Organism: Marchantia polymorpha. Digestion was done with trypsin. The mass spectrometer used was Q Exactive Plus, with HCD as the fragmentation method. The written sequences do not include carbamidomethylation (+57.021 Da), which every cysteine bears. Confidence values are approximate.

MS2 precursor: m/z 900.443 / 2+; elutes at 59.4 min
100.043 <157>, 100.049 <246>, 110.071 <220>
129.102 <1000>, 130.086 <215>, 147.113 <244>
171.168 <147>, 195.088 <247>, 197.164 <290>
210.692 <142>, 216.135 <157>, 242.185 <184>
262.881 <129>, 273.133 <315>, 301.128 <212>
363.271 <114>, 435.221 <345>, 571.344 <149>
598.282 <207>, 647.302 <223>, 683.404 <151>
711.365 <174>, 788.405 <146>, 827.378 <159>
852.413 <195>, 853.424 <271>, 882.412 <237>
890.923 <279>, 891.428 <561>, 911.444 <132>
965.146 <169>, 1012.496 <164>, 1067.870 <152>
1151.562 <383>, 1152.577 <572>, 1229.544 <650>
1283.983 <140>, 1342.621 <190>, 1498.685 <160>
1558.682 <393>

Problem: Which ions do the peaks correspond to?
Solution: 147.113 (y1) | 435.221 (y5) | 598.282 (y6) | 711.365 (y7) | 911.444 (y9) | 1012.496 (y10) | 1229.544 (y12) | 1342.621 (y13) | 1558.682 (y15) | 242.185 (b2) | 571.344 (b5) | 788.405 (b7) | 827.378 (b16²⁺) | 129.102 (y1-H2O) | 130.086 (y1-NH3) | 216.135 (y2-H2O) | 891.428 (parent-H2O²⁺)

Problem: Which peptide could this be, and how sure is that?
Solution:
1) KLSELGCTAELYGSGSK	99%

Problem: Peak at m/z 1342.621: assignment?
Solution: That peak, m/z 1342.621, is y13: the last 13 residues (LGCTAELYGSGSK), charge 1+.